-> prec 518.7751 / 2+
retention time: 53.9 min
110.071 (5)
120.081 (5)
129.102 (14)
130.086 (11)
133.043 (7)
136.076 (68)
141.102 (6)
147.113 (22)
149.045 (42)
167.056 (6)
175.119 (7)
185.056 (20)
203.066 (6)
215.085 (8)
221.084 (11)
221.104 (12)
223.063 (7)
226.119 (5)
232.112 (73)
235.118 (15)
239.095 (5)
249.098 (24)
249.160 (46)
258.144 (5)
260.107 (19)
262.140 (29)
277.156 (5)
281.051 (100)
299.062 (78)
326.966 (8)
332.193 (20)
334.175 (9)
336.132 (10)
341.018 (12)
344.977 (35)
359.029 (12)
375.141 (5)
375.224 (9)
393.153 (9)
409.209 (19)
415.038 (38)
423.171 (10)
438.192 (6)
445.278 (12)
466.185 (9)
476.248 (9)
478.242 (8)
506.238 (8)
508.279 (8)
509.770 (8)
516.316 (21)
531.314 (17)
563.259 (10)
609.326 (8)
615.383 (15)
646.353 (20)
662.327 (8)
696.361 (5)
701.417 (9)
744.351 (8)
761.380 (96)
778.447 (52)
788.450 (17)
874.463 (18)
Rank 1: [Gln->pyro-Glu]-QHSGIGVLDK (confidence 99%)
PTMs: cyclisation to pyroglutamate on the N-terminus | Calculated monoisotopic mass: 1035.5349 Da | Precursor error: +0.7 ppm | Matched intensity: 19% | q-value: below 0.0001 | Protein's organism: Mycobacterium tuberculosis | Precursor neutral mass: 1035.536 Da | Order not shown by the fragments: Q1-H2
Peak assignments:
110.071	imm H
129.102	y1-H2O
130.086	y1-NH3
147.113	y1
221.104	a2
249.098	b2
262.140	y2
336.132	b3
375.141	b4-H2O
375.224	y3
393.153	b4
478.242	a5
506.238	b5
509.770	prec-H2O^2+
531.314	y5
563.259	b6
662.327	b7
701.417	y7
788.450	y8
Apparently also in the isolation window: C[Carbamidomethyl]VYVAIGQK (2+), giving b2 260.107, y3 332.193, b3 423.171, y4 445.278, y5 516.316, y6 615.383, y7 778.447

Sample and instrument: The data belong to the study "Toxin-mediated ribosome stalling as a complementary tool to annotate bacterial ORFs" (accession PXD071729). This sample is of Mycobacterium tuberculosis H37Rv origin. Proteolysis: trypsin. The mass spectrometer used for acquisition was Orbitrap Eclipse.